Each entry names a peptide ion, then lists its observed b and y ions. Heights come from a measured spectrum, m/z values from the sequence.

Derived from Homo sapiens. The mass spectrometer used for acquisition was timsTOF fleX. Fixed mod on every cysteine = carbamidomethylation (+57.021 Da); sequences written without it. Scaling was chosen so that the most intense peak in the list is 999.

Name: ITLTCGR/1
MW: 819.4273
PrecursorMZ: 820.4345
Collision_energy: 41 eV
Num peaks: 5
392.171 787 y(3)
429.271 999 b(4)
493.219 939 y(4)
589.301 863 b(5)
606.303 863 y(5)

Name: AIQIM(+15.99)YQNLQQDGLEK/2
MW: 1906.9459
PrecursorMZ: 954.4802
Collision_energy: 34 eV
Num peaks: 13
446.261 810 y(4)
561.288 283 y(5)
573.307 310 b(5)
689.346 364 y(6)
736.370 607 b(6)
817.405 648 y(7)
864.428 351 b(7)
930.489 999 y(8)
1044.532 729 y(9)
1091.555 338 b(9)
1172.591 405 y(10)
1335.654 661 y(11)
1462.699 364 b(12)

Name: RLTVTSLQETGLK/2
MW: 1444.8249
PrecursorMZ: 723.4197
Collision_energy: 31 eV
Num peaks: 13
317.218 360 y(3)
418.266 669 y(4)
470.309 579 b(4)
547.309 999 y(5)
658.388 629 b(6)
675.367 480 y(6)
771.472 759 b(7)
788.451 390 y(7)
899.531 410 b(8)
976.531 539 y(9)
1028.573 619 b(9)
1186.643 250 b(11)
1299.727 430 b(12)

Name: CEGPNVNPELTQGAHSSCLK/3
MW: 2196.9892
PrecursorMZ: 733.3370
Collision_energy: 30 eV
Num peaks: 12
290.081 508 b(2)
494.237 641 y(9)²⁺
558.198 858 b(5)
657.266 491 b(6)
714.351 608 y(13)²⁺
771.309 333 b(7)
771.372 608 y(14)²⁺
859.409 716 y(8)
926.455 558 y(17)²⁺
954.965 999 y(18)²⁺
997.404 391 b(9)
1088.515 233 y(10)

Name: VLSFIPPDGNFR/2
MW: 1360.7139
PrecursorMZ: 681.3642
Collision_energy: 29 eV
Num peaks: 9
447.260 768 b(4)
560.344 227 b(5)
608.279 102 y(5)
657.397 305 b(6)
705.331 347 y(6)
802.384 999 y(7)
1040.541 370 b(10)
1062.537 217 y(9)
1149.569 250 y(10)

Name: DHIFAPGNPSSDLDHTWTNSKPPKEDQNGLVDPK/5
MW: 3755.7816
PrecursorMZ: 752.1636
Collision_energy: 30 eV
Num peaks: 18
244.166 999 y(2)
253.093 270 b(2)
366.177 468 b(3)
426.704 978 b(8)²⁺
458.261 812 y(4)
493.251 614 y(9)²⁺
513.246 448 b(4)
562.262 198 b(11)²⁺
584.283 635 b(5)
718.873 541 y(13)²⁺
738.357 697 b(7)
852.400 687 b(8)
870.468 780 y(8)
883.458 291 y(16)²⁺
933.981 385 y(17)²⁺
1077.545 833 y(19)²⁺
1114.537 510 y(10)
1696.313 94 y(31)²⁺